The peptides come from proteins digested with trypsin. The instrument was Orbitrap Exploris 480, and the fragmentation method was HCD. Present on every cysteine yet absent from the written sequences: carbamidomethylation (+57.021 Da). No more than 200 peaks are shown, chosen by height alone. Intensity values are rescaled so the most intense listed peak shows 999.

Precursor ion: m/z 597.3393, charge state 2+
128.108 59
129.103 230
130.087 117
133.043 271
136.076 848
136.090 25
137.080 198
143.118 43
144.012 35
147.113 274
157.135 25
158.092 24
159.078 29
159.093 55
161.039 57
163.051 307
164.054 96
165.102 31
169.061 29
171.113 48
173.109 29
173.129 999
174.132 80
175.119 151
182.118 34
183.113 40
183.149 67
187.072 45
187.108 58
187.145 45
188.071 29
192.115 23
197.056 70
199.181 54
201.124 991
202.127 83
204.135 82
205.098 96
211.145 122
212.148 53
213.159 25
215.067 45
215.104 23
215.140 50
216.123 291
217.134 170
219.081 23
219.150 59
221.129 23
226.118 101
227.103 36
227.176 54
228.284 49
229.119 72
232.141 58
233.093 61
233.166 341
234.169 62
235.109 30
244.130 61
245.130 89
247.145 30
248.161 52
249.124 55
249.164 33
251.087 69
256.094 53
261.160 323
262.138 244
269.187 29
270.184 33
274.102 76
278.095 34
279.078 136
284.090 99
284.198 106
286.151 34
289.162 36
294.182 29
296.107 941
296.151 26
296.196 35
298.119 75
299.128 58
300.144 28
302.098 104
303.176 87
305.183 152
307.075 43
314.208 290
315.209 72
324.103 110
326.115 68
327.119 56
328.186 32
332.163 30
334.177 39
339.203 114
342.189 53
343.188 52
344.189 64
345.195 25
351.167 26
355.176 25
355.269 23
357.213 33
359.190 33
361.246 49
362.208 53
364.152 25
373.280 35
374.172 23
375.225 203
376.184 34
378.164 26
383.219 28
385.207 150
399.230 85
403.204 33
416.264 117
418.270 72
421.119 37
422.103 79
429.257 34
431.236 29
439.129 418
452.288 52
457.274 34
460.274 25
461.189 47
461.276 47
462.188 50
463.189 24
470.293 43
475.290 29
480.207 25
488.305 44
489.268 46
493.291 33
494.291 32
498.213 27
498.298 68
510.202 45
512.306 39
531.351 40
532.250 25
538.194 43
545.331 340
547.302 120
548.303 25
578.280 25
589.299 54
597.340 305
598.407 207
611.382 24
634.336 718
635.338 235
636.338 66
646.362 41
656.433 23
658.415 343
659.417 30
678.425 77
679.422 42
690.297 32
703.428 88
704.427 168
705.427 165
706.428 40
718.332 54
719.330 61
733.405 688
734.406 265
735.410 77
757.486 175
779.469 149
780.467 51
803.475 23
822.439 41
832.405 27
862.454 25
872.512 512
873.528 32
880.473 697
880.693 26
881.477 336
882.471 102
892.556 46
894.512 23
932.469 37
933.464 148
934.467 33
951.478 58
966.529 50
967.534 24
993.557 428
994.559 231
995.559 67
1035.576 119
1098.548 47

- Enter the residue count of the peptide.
  The peptide is 11 residues long.

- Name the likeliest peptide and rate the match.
  SILFVSMLAGR, near certain, 99%

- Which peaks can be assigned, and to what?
  173.129 -> a2, 201.124 -> b2, 634.336 -> y6, 880.473 -> y8, 733.405 -> y7, 993.557 -> y9, 881.477 -> y8 M+1, 597.340 -> precursor 2+, 314.208 -> b3, 734.406 -> y7 M+1, 635.338 -> y6 M+1, 994.559 -> y9 M+1, 175.119 -> y1, 547.302 -> y5, 416.264 -> y4, 303.176 -> y3, 202.127 -> b2 M+1, 174.132 -> a2 M+1, 735.410 -> y7 M+2, 315.209 -> b3 M+1, 995.559 -> y9 M+2, 636.338 -> y6 M+2, 232.141 -> y2, 461.276 -> b4, 183.113 -> b2-H2O, 334.177 -> internal-FVS, 296.196 -> b3-H2O, 286.151 -> y3-NH3, 403.204 -> internal-SMLA, 332.163 -> internal-SML, 431.236 -> internal-VSML, 548.303 -> y5 M+1, 158.092 -> y1-NH3